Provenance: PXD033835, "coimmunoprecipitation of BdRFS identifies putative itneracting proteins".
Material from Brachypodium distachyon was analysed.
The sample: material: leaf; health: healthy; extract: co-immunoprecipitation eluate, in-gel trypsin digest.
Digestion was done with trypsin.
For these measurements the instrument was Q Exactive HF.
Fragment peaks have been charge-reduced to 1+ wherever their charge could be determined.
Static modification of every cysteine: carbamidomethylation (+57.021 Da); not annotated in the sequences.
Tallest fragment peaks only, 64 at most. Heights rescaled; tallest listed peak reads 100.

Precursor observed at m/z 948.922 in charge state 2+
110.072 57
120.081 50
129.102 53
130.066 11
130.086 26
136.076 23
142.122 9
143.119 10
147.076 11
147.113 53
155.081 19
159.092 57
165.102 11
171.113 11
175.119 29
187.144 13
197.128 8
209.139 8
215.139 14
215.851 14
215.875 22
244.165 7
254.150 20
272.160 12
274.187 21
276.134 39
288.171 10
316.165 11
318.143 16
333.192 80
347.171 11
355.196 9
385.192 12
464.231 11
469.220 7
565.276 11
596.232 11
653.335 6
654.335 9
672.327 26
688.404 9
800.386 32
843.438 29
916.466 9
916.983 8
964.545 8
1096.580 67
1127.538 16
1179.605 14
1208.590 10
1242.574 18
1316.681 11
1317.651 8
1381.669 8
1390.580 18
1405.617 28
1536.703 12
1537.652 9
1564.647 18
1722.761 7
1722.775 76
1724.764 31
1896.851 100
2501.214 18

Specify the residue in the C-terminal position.
Residue: lysine (K).

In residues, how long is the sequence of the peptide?
It has 15 residues.

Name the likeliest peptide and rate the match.
SSPGYYDGRYWTMWK 0.99

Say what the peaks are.
y1 (147.113), y2 (333.192), y3 (464.231), y4 (565.276), y8 (1127.538), y9 (1242.574), y10 (1405.617), y13 (1722.775), b13 (1564.647), y1-H2O (129.102), y1-NH3 (130.086), y2-NH3 (316.165), a2 (147.076), int PGY (318.143), int PGYYD (596.232), Imm-Y (136.076), Imm-W (159.092)